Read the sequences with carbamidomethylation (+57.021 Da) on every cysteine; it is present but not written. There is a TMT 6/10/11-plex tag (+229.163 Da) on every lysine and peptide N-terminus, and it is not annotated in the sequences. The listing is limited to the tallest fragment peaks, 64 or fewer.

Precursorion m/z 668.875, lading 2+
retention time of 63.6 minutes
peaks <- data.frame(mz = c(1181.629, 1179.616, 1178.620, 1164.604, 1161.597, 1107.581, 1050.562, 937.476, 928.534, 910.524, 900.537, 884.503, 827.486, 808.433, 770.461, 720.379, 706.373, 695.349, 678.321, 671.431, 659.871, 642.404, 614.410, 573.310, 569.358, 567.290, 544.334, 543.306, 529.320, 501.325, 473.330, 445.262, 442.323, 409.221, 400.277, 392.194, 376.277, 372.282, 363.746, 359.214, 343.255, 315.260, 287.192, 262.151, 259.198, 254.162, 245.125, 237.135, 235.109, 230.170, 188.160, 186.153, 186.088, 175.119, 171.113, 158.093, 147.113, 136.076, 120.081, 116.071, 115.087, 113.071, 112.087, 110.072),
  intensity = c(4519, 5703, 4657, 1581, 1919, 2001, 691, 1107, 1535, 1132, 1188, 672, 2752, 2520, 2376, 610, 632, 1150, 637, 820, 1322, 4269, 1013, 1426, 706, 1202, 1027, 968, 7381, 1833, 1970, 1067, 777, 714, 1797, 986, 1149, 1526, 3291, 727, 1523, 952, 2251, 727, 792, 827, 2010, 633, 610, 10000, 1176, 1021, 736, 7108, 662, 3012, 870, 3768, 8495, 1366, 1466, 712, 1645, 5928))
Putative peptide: GLEIQGTFSR (almost certain)
Modifications: only the fixed ones
Backbone bonds with an ion: 9 of 9
Precursor neutral mass: 1335.735 Da
Residues the ladder does not order: none
Interpreted peaks:
m/z 112.087: R-17 immonium
m/z 120.081: F immonium
m/z 158.093: y1-17
m/z 175.119: y1
m/z 186.088: int(QG)
m/z 230.170: intact tag
m/z 235.109: int(FS)
m/z 245.125: y2-17
m/z 259.198: a1
m/z 262.151: y2
m/z 287.192: b1
m/z 372.282: a2
m/z 392.194: y3-17
m/z 400.277: b2
m/z 409.221: y3
m/z 501.325: a3
m/z 529.320: b3
m/z 567.290: y5
m/z 614.410: a4
m/z 642.404: b4
m/z 659.871: precursor-18^2
m/z 678.321: y6-17
m/z 695.349: y6
m/z 770.461: b5
m/z 808.433: y7
m/z 827.486: b6
m/z 900.537: a7
m/z 910.524: b7-18
m/z 928.534: b7
m/z 937.476: y8
m/z 1050.562: y9

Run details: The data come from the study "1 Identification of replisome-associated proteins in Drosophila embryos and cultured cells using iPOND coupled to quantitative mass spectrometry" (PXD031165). The sample was taken from Drosophila melanogaster. Conditions of this sample: extract: iPOND streptavidin pull-down of EdU-labelled nascent chromatin; multiplexed conditions: EdU pulse and thymidine chase replicates. Digestion protease: trypsin. Ion dissociation was performed by HCD.